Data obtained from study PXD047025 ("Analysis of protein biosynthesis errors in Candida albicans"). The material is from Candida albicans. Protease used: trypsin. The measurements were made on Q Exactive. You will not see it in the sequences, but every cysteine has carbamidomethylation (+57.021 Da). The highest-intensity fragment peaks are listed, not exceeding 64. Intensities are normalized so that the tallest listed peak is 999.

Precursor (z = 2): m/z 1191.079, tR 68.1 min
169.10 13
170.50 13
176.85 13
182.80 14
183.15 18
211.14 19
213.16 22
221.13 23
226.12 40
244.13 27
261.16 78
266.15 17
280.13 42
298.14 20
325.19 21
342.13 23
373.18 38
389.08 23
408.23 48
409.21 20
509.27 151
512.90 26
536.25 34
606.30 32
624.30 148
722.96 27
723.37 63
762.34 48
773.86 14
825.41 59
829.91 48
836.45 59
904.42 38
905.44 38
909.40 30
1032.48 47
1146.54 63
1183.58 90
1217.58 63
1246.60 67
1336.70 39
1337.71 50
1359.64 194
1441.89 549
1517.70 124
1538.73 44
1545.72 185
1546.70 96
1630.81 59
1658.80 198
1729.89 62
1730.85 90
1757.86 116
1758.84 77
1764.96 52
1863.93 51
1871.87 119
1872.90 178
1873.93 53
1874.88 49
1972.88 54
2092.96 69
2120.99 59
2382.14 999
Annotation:
- 244.13: y2-NH3
- 261.16: y2
- 280.13: int(PEA-H2O)
- 298.14: int(PEA)
- 373.18: b3
- 408.23: y3
- 509.27: y4
- 536.25: b4
- 606.30: y5-H2O
- 624.30: y5
- 723.37: y6
- 762.34: b6
- 829.91: b14²⁺
- 836.45: y7
- 904.42: b8
- 1032.48: b9
- 1146.54: b10
- 1359.64: b12
- 1545.72: b13
- 1630.81: a14
- 1658.80: b14
- 1730.85: y15-H2O
- 1757.86: b15
- 1872.90: b16
- 2120.99: b18
Possible sequences:
1. SERYPEAAQNVNWLVDTFNK, 99%
Molecular formula: C106H157N29O34
Theoretical neutral mass: 2380.1448 Da
Matched intensity: 39%
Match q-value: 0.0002
Protein: Small ribosomal subunit protein mS35 (CAALFM_C103280WA, Q5AI30)
Residues: 218-237
Neutral mass: 2380.143 Da
Order not shown by the fragments: S1-R3, P5-E6, V11-N12, N19-K20